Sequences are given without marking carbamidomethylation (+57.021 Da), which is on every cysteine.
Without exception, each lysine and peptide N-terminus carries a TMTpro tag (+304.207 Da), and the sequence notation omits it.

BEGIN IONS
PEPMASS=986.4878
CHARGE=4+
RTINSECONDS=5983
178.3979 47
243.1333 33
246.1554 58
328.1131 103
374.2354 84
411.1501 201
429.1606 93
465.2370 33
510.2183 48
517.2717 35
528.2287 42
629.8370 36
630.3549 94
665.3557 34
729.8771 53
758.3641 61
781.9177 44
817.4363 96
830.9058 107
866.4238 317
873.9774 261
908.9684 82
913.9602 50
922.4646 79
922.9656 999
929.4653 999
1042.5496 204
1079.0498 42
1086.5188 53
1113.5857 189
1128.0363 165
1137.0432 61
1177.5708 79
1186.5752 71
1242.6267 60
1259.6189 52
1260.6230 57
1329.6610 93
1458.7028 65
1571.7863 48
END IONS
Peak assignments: y2 +AR 246.1554 | y5 +AAE 517.2717 | y6 +I 630.3549 | y9 +PSD 929.4653 | y9++ 465.2370 | y10 +L 1042.5496 | y11 +A 1113.5857 | y12 +E 1242.6267 | y13 +S 1329.6610 | y14 +E 1458.7028 | y15 +I 1571.7863 | b6++ 629.8370 | b7++ +A 665.3557 | b8++ +E 729.8771 | b10++ +SD 830.9058 | b11++ +A 866.4238 | b12++ +L 922.9656 | b15++ +PDD 1086.5188 | b16++ +T 1137.0432 | b17++ +V 1186.5752 | b10-H3PO4++ 781.9177 | b11-H3PO4++ 817.4363 | b12-H3PO4++ 873.9774 | b12-H2O++ 913.9602 | b16-H2O++ 1128.0363 | b17-H2O++ 1177.5708 | internal IE 243.1333 | internal PDD 328.1131 | internal PDDT 429.1606 | internal PDDTV 528.2287
Leading candidate: S(ph)PGKAEAESDALPDDTVIESEALPSDIAAEAR
Match probability: 99%
PTMs: phosphorylation on S1; Chemical formula: C152[13C]14H271N38[15N]4O65P; Calculated mass: 3941.9280 Da; Share of listed intensity explained: 86%; Bonds covered: 18 of 31; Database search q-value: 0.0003; Residues whose order the peaks leave open: S1-E6, S9-D10, P13-D15, P24-D26, A28-E30, A31-R32

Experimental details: The specimen is from Homo sapiens. Sample conditions: extract: phosphopeptide enrichment (Fe-NTA). Digestion: trypsin. Which instrument and fragmentation? Orbitrap Fusion Lumos and HCD.